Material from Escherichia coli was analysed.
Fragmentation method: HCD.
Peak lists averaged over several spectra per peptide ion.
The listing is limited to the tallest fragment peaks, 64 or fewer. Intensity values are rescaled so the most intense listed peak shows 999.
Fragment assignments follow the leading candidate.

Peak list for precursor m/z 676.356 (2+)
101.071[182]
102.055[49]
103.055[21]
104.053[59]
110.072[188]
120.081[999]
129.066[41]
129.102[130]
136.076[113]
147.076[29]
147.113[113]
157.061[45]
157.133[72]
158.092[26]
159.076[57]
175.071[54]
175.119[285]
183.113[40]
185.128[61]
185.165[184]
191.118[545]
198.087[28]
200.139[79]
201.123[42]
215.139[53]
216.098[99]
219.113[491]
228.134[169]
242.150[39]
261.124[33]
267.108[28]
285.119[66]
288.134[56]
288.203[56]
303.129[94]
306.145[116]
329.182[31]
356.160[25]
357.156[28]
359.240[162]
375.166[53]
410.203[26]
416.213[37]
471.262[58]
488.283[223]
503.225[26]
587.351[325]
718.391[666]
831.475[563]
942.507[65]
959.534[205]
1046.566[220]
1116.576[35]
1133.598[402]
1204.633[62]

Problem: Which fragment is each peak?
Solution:
- 175.12: y1+
- 288.20: y2+
- 359.24: y3+
- 488.28: y4+
- 587.35: y5+
- 718.39: y6+
- 831.48: y7+
- 959.53: y8+
- 1046.57: y9+
- 1133.60: y10+
- 1204.63: y11+
- 219.11: b2+
- 306.15: b3+
- 158.09: y1-NH3+
- 942.51: y8-NH3+
- 1116.58: y10-NH3+
- 288.13: b3-H2O+
- 375.17: b4-H2O+
- 503.23: b5-H2O+
- 191.12: a2+
- 147.08: SS-CO internal
- 157.06: SS-H2O internal
- 157.13: AI-CO internal
- 159.08: AS internal
- 175.07: SS internal
- 185.13: AI internal
- 198.09: SQ-H2O internal
- 216.10: SQ internal
- 242.15: QL internal
- 285.12: SSQ-H2O internal
- 303.13: SSQ internal
- 329.18: SQL internal
- 416.21: SSQL internal
- 101.07: Imm-Q
- 102.06: Imm-E
- 104.05: Imm-M
- 120.08: Imm-F

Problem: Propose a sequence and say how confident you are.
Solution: FASSQLMVEAIR
Match confidence: near certain

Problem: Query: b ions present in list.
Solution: b2 and b3.

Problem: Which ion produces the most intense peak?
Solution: m/z 120.081 = Imm-F; the immonium ion of phenylalanine.

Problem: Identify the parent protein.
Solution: Thiazole synthase (thiG, P30139), residues 20 to 31.